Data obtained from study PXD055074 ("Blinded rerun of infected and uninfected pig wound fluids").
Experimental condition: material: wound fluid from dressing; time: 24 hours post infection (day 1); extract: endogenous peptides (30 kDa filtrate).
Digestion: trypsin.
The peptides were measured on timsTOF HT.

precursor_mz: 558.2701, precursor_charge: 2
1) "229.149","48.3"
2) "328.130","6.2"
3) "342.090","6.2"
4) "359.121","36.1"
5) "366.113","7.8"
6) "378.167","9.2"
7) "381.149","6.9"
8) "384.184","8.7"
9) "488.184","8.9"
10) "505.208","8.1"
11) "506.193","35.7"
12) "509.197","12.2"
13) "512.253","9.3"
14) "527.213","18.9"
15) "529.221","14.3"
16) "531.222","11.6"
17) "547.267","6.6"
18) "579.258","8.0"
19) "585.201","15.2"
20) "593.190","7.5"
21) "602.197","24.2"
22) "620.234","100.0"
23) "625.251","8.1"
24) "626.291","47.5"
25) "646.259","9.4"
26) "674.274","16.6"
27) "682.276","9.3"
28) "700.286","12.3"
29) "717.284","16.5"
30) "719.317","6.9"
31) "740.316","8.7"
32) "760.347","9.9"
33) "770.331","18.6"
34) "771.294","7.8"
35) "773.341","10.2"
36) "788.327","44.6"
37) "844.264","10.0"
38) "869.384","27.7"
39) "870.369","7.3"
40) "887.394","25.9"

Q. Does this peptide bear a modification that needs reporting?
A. No, there is none to report.

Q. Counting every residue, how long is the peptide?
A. 10 residues in total.

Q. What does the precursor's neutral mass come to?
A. Result 1114.526 Da; calc: (m/z − 1.00728) × 2.

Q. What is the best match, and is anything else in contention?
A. DQDFNPAVPL
ID confidence: firm
Runners-up: none in contention

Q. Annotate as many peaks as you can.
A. b(3)-NH3 = 342.090, b(3) = 359.121, b(4)-H2O = 488.184, internal QDFN = 505.208, b(4) = 506.193, b(5) = 620.234, b(6) = 717.284, b(7)-NH3 = 771.294, b(7) = 788.327, b(8)-H2O = 869.384, b(8)-NH3 = 870.369, b(8) = 887.394

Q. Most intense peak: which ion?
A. m/z 620.234 is identified as b(5), representing the first 5 residues (DQDFN), charge 1+.

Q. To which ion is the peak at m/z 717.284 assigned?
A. The identity of the m/z 717.284 peak is b(6): the first 6 residues (DQDFNP), charge 1+.